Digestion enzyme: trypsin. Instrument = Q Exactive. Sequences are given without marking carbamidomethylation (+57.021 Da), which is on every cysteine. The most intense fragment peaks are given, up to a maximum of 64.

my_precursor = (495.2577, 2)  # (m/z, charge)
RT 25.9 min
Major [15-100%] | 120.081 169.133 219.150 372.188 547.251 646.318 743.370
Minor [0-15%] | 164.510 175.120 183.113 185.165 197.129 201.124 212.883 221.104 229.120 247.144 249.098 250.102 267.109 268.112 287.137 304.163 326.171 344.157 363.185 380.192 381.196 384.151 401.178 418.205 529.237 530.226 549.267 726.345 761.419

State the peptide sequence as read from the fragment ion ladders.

Taking the precursor at m/z 495.2577 with its charge of 2+, we get a neutral mass of 988.501 Da.

Reading the y ions from the C-terminus, with water plus a proton (19.018) as the start:
y1 175.120: +156.102 = R
y2 304.163: +129.043 = E
y3 418.205: +114.042 = N
y4 547.251: +129.046 = E
y5 646.318: +99.067 = V
y6 743.370: +97.052 = P
Step from the last y ion to MH+: 246.14 = a gap (could be F + V, in either order)

These singly charged ions give only part of the sequence: (246.14 Da)PVENER.

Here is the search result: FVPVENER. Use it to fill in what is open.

FV weighs 246.137, for the gap of 246.14.
Whole peptide: calculated 988.498 Da, measured 988.501.

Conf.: 99%
Matched peaks:
175.120: y1
304.163: y2
418.205: y3
547.251: y4
646.318: y5
743.370: y6
372.188: y6^2+
247.144: b2
287.137: y2-NH3
401.178: y3-NH3
529.237: y4-H2O
530.226: y4-NH3
726.345: y6-NH3
363.185: y6-H2O^2+
219.150: a2
169.133: internal VP-CO
197.129: internal VP
201.124: internal VE-CO
229.120: internal VE
326.171: internal PVE
120.081: Imm-F